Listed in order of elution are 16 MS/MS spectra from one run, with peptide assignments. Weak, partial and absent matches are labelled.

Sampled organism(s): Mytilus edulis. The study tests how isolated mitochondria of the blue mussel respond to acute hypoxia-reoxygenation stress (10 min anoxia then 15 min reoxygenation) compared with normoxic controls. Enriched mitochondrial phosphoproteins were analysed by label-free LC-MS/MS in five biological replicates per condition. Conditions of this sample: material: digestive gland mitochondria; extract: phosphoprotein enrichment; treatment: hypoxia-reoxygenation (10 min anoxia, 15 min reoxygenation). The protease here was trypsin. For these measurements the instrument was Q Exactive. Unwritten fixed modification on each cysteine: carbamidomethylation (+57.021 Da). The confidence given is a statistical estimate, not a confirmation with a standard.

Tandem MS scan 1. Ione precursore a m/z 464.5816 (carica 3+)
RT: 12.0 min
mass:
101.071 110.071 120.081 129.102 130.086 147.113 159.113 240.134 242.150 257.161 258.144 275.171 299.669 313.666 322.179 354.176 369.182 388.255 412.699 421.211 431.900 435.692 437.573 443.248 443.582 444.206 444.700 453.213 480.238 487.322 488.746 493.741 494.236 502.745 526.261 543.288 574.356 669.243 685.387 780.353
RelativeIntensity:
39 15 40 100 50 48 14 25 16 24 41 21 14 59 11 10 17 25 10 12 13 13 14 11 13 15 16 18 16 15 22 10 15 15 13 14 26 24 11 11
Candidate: KREEM(ox)QSVLQK (0.99)
Chemical formula: C57H102N18O20S | Bond coverage: 6 of 10 | Species: Mytilus edulis
Fragment matches: Q immonium 101.07, y1-H2O 129.10, y1-NH3 130.09, y1 147.11, y2-H2O 257.16, y2-NH3 258.14, y2 275.17, y3 388.26, precursor-CH4SO+++ 443.25, precursor-CH4SO+++ iso1 443.58, b7-H2O++ 444.21, b7-NH3++ 444.70, b7++ 453.21, y4 487.32, b8-H2O++ 493.74, b8-NH3++ 494.24, b8++ 502.75, b4-NH3 526.26, b4 543.29, y5 574.36, y6-NH3 685.39

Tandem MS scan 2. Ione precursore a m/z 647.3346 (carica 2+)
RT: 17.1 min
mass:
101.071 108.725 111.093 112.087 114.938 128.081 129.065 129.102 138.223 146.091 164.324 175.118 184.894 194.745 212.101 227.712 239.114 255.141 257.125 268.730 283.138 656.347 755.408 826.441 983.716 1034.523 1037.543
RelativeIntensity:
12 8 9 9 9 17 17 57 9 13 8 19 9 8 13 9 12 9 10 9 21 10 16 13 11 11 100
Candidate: QQPNAVQQQPR (0.99)
Chemical formula: C53H88N20O18 | Bond coverage: 5 of 10 | Species: Mytilus edulis
Fragment matches: a1 101.07, R-NH3 immonium 112.09, y1 175.12, internal PN 212.10, b2-H2O 239.11, y2-NH3 255.14, b2 257.13, internal PNA 283.14, y5 656.35, y6 755.41, y7 826.44, y9 1037.54

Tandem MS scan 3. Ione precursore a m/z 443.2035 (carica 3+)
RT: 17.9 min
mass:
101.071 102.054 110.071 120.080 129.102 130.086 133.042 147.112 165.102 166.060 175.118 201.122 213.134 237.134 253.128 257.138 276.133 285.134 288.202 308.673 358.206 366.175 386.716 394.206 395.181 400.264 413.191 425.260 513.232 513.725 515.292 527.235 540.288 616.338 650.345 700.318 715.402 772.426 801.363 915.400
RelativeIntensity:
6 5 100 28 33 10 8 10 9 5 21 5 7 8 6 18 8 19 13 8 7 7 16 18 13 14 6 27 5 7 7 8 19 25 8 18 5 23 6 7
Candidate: HFQNTCDHLR (0.99)
Chemical formula: C55H82N20O17S | Bond coverage: 8 of 9 | Species: Mytilus edulis
Fragment matches: Q immonium 101.07, H immonium 110.07, F immonium 120.08, C(cam) immonium 133.04, y1 175.12, y3++ 213.13, a2 257.14, internal FQ 276.13, b2 285.13, y2 288.20, internal DHL 366.18, b3-H2O 395.18, b3 413.19, y3 425.26, y8-H2O++ 513.23, y8-NH3++ 513.73, b4 527.24, y4 540.29, y5 700.32, y6 801.36, y7 915.40

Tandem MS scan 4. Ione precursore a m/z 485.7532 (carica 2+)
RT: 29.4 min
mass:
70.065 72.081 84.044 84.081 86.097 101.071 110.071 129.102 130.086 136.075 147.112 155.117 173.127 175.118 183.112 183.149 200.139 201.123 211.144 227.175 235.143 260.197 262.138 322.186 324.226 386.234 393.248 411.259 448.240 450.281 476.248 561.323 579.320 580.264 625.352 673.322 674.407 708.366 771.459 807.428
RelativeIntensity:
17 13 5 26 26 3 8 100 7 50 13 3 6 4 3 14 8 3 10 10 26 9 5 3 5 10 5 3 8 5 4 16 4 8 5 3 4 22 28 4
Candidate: not identified

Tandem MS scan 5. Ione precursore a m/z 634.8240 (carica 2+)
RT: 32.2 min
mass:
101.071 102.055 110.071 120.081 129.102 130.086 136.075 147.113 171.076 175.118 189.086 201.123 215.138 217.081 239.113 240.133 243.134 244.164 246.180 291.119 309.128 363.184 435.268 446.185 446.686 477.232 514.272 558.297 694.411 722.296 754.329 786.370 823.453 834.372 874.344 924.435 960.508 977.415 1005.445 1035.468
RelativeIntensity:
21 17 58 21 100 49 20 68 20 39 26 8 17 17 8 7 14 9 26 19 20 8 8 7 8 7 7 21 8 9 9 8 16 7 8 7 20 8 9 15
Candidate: GNHHEFTSLVK (0.99)
Chemical formula: C56H85N17O17 | Bond coverage: 6 of 10
Fragment matches: E immonium 102.06, H immonium 110.07, F immonium 120.08, y1-H2O 129.10, y1-NH3 130.09, y1 147.11, internal TS-H2O 171.08, internal TS 189.09, internal SL 201.12, y2 246.18, b3-H2O 291.12, b3 309.13, b4 446.19, b8-H2O++ 446.69, y6 694.41, b6 722.30, y7 823.45, y8 960.51, b9-H2O 1005.45

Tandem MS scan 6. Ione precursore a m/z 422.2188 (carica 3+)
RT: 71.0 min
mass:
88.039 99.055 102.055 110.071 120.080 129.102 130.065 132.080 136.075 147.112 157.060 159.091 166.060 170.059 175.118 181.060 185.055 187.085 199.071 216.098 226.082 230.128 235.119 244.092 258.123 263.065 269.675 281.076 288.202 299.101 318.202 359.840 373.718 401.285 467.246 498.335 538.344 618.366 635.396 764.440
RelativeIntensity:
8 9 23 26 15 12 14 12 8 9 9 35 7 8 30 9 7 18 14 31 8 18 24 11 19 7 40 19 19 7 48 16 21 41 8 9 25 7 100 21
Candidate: NEAWEPHLIR (0.99)
Chemical formula: C57H85N17O16 | Bond coverage: 7 of 9 | Species: Mytilus edulis
Fragment matches: E immonium 102.06, H immonium 110.07, W immonium 159.09, y1 175.12, a2 216.10, b2-H2O 226.08, internal AW-CO 230.13, internal PH 235.12, b2 244.09, internal AW 258.12, y4++ 269.68, y2 288.20, y5++ 318.20, y6-H2O++ 373.72, y3 401.29, y7-NH3++ 467.25, y4 538.34, y5-NH3 618.37, y5 635.40, y6 764.44

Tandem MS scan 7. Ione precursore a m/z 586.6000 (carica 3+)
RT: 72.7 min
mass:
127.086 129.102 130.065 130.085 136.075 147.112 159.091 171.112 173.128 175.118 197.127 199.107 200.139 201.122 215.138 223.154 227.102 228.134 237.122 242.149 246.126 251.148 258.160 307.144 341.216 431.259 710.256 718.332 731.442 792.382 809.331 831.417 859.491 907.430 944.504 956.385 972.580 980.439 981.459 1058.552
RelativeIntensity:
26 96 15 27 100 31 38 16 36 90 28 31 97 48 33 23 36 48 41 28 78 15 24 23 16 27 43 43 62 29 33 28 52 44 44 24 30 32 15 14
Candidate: VWHIEHFVCDQCK (0.90)
Chemical formula: C78H112N22O21S2 | Bond coverage: 5 of 12 | Species: Mytilus edulis
Fragment matches: y1-H2O 129.10, y1-NH3 130.09, y1 147.11, W immonium 159.09, a2 258.16, y2 307.14, y5 710.26, y6 809.33, y7 956.39

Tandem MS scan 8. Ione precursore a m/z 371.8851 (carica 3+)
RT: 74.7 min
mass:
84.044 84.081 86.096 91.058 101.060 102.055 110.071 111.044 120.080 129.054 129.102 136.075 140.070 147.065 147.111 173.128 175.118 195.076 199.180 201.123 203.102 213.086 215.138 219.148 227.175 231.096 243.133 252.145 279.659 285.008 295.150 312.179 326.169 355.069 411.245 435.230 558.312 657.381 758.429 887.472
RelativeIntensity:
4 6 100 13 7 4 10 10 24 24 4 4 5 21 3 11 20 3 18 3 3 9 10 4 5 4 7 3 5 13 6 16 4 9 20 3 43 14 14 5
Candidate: LLETVFVHR (0.99)
Chemical formula: C52H84N14O13 | Bond coverage: 7 of 8 | Species: Mytilus edulis
Fragment matches: E-H2O immonium 84.04, L/I immonium 86.10, E immonium 102.06, H immonium 110.07, F immonium 120.08, internal TV-CO 173.13, y1 175.12, a2 199.18, internal TV 201.12, internal ET-CO 203.10, internal ET-H2O 213.09, internal LE-CO 215.14, b2 227.18, internal ET 231.10, internal LE 243.13, y4++ 279.66, y2-NH3 295.15, y2 312.18, y3 411.25, y7-H2O++ 435.23, y4 558.31, y5 657.38, y6 758.43, y7 887.47

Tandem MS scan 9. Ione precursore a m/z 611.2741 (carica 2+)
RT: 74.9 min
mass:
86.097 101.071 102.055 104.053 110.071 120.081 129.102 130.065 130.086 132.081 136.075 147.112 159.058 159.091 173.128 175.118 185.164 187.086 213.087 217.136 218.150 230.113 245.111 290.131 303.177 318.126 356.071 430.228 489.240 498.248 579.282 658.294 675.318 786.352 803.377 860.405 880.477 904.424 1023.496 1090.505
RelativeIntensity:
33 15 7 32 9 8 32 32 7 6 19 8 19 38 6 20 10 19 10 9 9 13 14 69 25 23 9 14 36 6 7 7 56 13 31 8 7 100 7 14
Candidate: MWTQWGEQR (0.99)
Chemical formula: C54H76N16O15S | Bond coverage: 7 of 8
Fragment matches: Q immonium 101.07, E immonium 102.06, M immonium 104.05, W immonium 159.09, y1 175.12, internal TQ 230.11, a2 290.13, y2 303.18, b2 318.13, y4 489.24, y5-NH3 658.29, y5 675.32, y6-NH3 786.35, y6 803.38, y7 904.42, y8 1090.51

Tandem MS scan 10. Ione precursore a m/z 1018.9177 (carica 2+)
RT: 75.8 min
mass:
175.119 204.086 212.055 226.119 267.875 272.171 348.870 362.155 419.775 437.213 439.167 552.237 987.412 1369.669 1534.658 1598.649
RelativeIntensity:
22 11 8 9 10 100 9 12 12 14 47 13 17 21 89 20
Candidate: WDHPQM(ox)NTACLDDFDR (0.90)
Chemical formula: C85H121N25O30S2 | Bond coverage: 4 of 15
Fragment matches: y1 175.12, y3 437.21, b3 439.17, y4 552.24, y13-CH4SO 1534.66, y13 1598.65

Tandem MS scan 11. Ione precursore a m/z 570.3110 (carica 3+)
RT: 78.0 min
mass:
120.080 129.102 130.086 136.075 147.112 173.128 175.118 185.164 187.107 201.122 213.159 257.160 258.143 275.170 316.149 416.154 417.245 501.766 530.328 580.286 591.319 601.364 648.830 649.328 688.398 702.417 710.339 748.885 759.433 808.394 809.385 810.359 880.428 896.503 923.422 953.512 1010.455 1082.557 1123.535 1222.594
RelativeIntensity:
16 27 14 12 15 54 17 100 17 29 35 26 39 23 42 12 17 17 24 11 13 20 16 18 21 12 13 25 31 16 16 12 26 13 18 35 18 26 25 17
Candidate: VLSIDVEGHASNLVQK (0.99)
Chemical formula: C74H125N21O25 | Bond coverage: 11 of 15 | Species: Mytilus edulis
Fragment matches: y1-H2O 129.10, y1-NH3 130.09, y1 147.11, internal LS-CO 173.13, a2 185.16, internal LS 201.12, b2 213.16, y2-H2O 257.16, y2-NH3 258.14, y2 275.17, internal SID 316.15, y11++ 591.32, y5 601.36, y12++ 648.83, y12++ iso1 649.33, y6 688.40, y14++ 748.89, y7 759.43, y9 953.51, y10 1082.56, b12 1222.59

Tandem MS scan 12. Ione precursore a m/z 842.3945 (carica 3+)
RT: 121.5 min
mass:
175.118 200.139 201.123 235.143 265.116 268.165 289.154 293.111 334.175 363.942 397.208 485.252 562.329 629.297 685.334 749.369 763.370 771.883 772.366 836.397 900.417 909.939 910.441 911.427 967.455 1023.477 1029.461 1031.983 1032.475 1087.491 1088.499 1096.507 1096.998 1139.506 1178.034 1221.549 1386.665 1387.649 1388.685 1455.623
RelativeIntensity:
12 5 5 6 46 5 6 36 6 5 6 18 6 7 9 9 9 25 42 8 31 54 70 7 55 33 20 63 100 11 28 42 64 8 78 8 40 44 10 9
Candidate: AVYEEDFERPFLEQSAEFYR (0.99)
Chemical formula: C116H161N27O37 | Bond coverage: 14 of 19 | Species: Mytilus edulis
Fragment matches: y1 175.12, internal YE-CO 265.12, internal YE 293.11, b3 334.18, y3 485.25, y5 685.33, y12-NH3++ 763.37, y12++ 771.88, y6 772.37, y13++ 836.40, y7 900.42, y14++ 909.94, y14++ iso1 910.44, y15++ 967.46, y16-NH3++ 1023.48, y8 1029.46, y16++ 1031.98, y16++ iso1 1032.48, y17-H2O++ 1087.49, y17++ 1096.51, b9 1139.51, y18++ 1178.03, y11 1386.67

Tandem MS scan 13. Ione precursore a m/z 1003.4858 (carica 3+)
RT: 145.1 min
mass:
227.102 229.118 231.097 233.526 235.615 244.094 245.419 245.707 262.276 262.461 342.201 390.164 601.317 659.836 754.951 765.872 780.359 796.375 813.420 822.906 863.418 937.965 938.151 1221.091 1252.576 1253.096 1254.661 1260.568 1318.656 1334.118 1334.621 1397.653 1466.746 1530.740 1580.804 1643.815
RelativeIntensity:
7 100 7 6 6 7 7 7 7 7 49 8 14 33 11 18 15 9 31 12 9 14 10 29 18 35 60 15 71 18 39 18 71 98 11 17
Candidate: DLLYSADDEITELPDPAEKLEELM(ox)SR (0.90)
Chemical formula: C129H206N30O50S | Bond coverage: 7 of 25 | Species: Mytilus edulis
Fragment matches: b2 229.12, internal TE 231.10, b3 342.20, y11++ 659.84, y13++ 765.87, y6 780.36, y14-H2O++ 813.42, y22++ 1252.58, y11-CH4SO 1254.66, y11 1318.66, y23++ 1334.12, y23++ iso1 1334.62, y13-CH4SO 1466.75, y13 1530.74, y14 1643.82

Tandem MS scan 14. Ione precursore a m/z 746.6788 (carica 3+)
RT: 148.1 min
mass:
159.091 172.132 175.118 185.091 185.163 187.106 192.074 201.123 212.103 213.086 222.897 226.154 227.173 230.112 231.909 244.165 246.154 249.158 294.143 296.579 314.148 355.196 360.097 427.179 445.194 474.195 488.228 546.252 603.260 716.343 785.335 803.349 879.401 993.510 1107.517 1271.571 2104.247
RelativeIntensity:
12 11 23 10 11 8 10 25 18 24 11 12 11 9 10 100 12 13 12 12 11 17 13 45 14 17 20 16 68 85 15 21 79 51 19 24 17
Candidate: ETVDFQTFYDLYLDDEPK (0.90)
Chemical formula: C103H144N20O36 | Bond coverage: 8 of 17 | Species: Mytilus edulis
Fragment matches: y3++ 187.11, internal TV 201.12, internal QT-H2O 212.10, b2-H2O 213.09, y2-H2O 226.15, internal QT 230.11, y2 244.17, y3-H2O 355.20, b4-H2O 427.18, b4 445.19, y4 488.23, y5 603.26, y6 716.34, b7-H2O 803.35, y7 879.40, y9 1107.52

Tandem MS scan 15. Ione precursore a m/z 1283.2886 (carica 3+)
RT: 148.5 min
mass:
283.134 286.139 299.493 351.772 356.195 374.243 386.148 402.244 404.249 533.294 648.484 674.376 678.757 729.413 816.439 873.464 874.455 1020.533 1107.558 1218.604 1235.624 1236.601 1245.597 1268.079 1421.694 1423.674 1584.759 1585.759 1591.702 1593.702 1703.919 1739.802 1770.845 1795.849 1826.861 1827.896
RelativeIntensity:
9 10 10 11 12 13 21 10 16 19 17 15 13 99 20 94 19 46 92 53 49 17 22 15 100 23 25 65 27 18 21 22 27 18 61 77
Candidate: FLLGDKPCQADCSVFGIIGNAYWQSFGSPVESAVK (0.90)
Chemical formula: C174H259N43O52S2 | Bond coverage: 15 of 34 | Species: Mytilus edulis
Fragment matches: internal LGD 286.14, b3 374.24, internal PCQ 386.15, y4 404.25, y5 533.29, b6 674.38, y7 729.41, y8 816.44, y9 873.46, y10 1020.53, y11 1107.56, y12-NH3 1218.60, y12 1235.62, b11 1245.60, y13 1421.69, y14 1584.76, b14 1591.70, y17 1826.86

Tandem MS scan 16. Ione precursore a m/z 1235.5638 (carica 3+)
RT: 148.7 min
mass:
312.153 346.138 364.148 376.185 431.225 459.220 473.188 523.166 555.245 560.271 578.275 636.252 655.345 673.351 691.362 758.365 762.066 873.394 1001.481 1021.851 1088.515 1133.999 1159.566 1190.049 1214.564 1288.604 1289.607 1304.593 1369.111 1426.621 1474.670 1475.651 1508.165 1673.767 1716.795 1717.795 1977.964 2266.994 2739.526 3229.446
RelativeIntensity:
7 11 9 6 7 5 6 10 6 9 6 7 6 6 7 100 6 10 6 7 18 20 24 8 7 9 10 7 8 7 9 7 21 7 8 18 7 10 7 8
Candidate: TLFDTLYDEDIISEDAFNQWEASKDPAEQEGK (0.90)
Chemical formula: C163H238N38O61 | Bond coverage: 11 of 31 | Species: Mytilus edulis
Fragment matches: internal FDT-H2O 346.14, internal FDT 364.15, internal LFD 376.19, b4-H2O 459.22, internal DEDI 473.19, internal YDED 523.17, b5-H2O 560.27, b5 578.28, b6-H2O 673.35, b6 691.36, y7 758.37, y8 873.39, y9 1001.48, y10 1088.52, y11 1159.57, y21++ 1190.05, y12 1288.60, y12 iso1 1289.61, y13 1474.67, y15 1716.80